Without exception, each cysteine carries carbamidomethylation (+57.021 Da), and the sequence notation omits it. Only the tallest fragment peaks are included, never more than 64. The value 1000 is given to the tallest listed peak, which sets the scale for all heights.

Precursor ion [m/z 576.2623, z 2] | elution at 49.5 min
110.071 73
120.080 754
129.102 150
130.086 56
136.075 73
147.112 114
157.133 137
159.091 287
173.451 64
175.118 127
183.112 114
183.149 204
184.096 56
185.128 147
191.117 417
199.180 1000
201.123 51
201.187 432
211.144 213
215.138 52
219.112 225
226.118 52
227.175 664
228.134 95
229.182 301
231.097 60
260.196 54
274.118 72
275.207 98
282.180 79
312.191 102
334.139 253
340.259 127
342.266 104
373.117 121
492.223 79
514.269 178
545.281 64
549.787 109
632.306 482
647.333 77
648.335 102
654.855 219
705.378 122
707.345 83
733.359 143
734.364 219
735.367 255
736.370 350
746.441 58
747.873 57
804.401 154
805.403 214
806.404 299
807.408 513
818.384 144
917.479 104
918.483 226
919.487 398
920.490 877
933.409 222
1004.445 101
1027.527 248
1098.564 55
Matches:
* FADWPCDLK - high
Molecular formula: C53H74N12O15S
Precursor mass error: -1.5 ppm
Cleavages seen: 6 of 8
Protein's organism: Escherichia coli
Residues whose order the peaks leave open: P5-D7
Assigned peaks: 147.112 y1, 260.196 y2, 632.306 y5, 818.384 y6, 933.409 y7, 1004.445 y8, 219.112 b2, 334.139 b3, 129.102 y1-18, 130.086 y1-17, 191.117 a2, 373.117 internal-PCD, 120.080 F immonium, 159.091 W immonium

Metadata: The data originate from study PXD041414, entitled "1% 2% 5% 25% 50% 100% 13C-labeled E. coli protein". The sample was taken from Escherichia coli. Peptides were generated by digestion with trypsin. MS2 spectra: HCD, acquired on Orbitrap Fusion.